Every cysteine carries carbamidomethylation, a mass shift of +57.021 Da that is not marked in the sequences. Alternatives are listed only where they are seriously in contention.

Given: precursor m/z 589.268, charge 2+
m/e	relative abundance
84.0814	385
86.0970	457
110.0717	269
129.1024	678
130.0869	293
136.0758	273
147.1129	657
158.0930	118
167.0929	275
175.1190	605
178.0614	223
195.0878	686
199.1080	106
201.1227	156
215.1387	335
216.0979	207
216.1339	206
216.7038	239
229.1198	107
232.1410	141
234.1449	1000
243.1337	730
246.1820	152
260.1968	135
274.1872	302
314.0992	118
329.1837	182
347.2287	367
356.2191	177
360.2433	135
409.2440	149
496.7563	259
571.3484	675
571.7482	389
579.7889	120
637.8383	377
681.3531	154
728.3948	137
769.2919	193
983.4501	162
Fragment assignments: 147.1129 (y1 +K), 246.1820 (y2 +V), 409.2440 (y3 +Y), 983.4501 (y8), 195.0878 (b2 +GH), 769.2919 (b7), 129.1024 (y1-H2O), 130.0869 (y1-NH3), 167.0929 (a2), 84.0814 (immonium K-NH3), 110.0717 (immonium H), 136.0758 (immonium Y)
Ranking: {"GHGECVEYVK": 0.90}
Elemental formula: C50H76N14O17S | Calculated mass: 1176.5234 Da | Explained intensity: 34% | Backbone bonds with an ion: 4 of 9 | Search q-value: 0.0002 | Measured neutral mass: 1176.521 Da

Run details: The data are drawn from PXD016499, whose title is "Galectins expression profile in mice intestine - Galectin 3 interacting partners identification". Source organism: Mus musculus. Sample details: strain: C57BL/6; material: jejunum enterocytes. Digestion protease: trypsin. Dissociation method: HCD.